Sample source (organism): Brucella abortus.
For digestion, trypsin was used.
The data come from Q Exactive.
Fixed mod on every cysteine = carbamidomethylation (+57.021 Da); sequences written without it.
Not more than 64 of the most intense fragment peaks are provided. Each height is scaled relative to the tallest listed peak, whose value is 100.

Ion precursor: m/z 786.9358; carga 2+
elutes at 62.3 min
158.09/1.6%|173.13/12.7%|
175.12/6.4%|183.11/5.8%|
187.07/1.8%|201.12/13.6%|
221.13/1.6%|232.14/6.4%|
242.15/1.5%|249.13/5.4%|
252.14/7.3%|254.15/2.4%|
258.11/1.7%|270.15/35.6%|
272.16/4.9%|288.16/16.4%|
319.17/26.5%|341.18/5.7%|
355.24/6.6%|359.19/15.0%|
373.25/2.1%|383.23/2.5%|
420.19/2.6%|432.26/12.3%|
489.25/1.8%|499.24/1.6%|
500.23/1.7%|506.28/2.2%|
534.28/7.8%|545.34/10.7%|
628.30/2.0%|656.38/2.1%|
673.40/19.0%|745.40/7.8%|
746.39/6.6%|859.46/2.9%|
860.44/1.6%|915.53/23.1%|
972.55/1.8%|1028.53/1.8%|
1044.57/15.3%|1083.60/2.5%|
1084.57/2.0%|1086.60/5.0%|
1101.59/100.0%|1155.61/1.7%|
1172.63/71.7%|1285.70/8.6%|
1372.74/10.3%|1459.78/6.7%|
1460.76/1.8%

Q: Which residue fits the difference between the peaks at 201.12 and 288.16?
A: That is a gap of 87.04, so it matches serine (S) (residue mass 87.03).

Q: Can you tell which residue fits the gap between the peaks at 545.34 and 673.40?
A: gap=128.06; residue=glutamine (Q); residue mass=128.06

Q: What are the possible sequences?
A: ISSLAGEEIQLISGR
Est. probability: 0.99

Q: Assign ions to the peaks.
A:
175.12	y1
232.14	y2
319.17	y3
432.26	y4
545.34	y5
673.40	y6
915.53	y8
1044.57	y9
1101.59	y10
1172.63	y11
1372.74	y13
1459.78	y14
201.12	b2
288.16	b3
1028.53	b10
158.09	y1-NH3
656.38	y6-NH3
1084.57	y10-NH3
1155.61	y11-NH3
183.11	b2-H2O
270.15	b3-H2O
383.23	b4-H2O
173.13	a2
187.07	int. GE
242.15	int. IQ
254.15	int. SLA-H2O
258.11	int. AGE
272.16	int. SLA
355.24	int. IQL
359.19	int. SSLA
500.23	int. EEIQ

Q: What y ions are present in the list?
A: y1, y2, y3, y4, y5, y6, y8, y9, y10, y11, y13 and y14.